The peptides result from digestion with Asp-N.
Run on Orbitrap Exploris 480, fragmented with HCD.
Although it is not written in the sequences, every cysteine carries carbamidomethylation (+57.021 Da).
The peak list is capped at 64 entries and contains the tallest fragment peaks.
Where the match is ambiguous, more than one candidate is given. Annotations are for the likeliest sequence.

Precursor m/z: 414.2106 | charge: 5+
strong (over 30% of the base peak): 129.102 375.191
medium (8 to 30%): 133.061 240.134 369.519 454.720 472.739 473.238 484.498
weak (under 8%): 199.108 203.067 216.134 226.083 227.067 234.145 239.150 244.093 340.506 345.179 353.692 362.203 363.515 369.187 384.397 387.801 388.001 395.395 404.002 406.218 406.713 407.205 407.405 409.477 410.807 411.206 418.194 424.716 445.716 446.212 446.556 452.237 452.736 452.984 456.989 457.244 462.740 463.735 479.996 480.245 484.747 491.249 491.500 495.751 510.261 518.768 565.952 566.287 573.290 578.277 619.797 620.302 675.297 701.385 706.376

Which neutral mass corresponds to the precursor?
2066.017 Da, which is the difference m/z − 1.00728 multiplied by 5.

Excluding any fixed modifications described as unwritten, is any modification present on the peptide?
Modifications to report: none.

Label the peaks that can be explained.
234.145 = y2, 362.203 = y3, 491.249 = y4, 578.277 = y5, 706.376 = y6, 353.692 = y6^2, 411.206 = y7^2, 454.720 = y8^2, 518.768 = y9^2, 375.191 = y10^3, 619.797 = y11^2, 446.556 = y12^3, 565.952 = y15^3, 244.093 = b2, 473.238 = b4, 472.739 = b8^2, 216.134 = y2-H2O, 345.179 = y3-NH3, 445.716 = y8-H2O^2, 446.212 = y8-NH3^2, 226.083 = b2-H2O, 227.067 = b2-NH3, 406.218 = b7-H2O^2, 406.713 = b7-NH3^2, 463.735 = b8-H2O^2, 410.807 = precursor-NH3^5, 203.067 = int DS, 418.194 = int DSKS, 566.287 = y15^3+i, 620.302 = y11^2+i

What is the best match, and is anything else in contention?
DQKTEKVDSKSDKSEQKS
How sure: 99%

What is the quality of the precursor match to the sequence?
The calculated m/z equals 414.2098; accordingly, the error equals +1.9 ppm.

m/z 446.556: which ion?
m/z 446.556 is due to y12^3, that is, the last 12 residues (VDSKSDKSEQKS), charge 3+.

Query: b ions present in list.
b2, b4 and b8.